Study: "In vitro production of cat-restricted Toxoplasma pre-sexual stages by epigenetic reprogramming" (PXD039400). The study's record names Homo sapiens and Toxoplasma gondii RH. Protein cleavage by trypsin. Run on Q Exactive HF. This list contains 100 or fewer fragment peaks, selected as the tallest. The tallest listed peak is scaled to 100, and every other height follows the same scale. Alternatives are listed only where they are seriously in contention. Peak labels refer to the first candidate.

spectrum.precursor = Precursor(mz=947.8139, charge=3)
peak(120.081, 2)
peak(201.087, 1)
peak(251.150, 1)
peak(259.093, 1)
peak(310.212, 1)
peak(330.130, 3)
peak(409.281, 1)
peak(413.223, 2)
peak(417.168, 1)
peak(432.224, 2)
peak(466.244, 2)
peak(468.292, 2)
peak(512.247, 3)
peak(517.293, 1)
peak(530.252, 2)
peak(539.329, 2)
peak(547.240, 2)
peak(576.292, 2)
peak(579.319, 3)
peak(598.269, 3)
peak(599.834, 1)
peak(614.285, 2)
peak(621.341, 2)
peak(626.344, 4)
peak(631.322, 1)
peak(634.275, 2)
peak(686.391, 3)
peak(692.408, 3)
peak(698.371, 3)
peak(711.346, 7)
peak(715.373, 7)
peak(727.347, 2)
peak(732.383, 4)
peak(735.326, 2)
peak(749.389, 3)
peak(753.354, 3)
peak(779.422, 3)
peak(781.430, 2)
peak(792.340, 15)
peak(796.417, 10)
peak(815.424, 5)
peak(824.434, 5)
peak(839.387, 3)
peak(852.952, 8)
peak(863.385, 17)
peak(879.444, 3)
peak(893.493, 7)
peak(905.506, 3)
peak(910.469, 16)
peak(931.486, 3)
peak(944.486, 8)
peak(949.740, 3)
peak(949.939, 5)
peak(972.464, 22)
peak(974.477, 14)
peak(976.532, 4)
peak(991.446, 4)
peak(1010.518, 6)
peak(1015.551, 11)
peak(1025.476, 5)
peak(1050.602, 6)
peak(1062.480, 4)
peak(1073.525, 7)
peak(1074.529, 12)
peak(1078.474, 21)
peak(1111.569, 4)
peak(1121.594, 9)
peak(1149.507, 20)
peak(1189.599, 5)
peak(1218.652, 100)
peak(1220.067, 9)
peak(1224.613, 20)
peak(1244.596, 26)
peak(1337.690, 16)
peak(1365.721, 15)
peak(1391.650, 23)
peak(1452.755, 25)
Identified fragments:
  468.292 y4
  539.329 y5
  686.391 y6
  944.486 y8
  1073.525 y9
  1244.596 y11
  1391.650 y12
  1224.613 b11
  1337.690 b12
  614.285 y11-17^2
  120.081 F immonium
Match: DAMQSLLLHTNILFGNEEEFAHLAK
ID confidence: 0.90
Modified residues: none; Calculated monoisotopic mass: 2840.4167 Da; Error: +1.1 ppm; Explained intensity: 19%; Bond coverage: 9 of 24; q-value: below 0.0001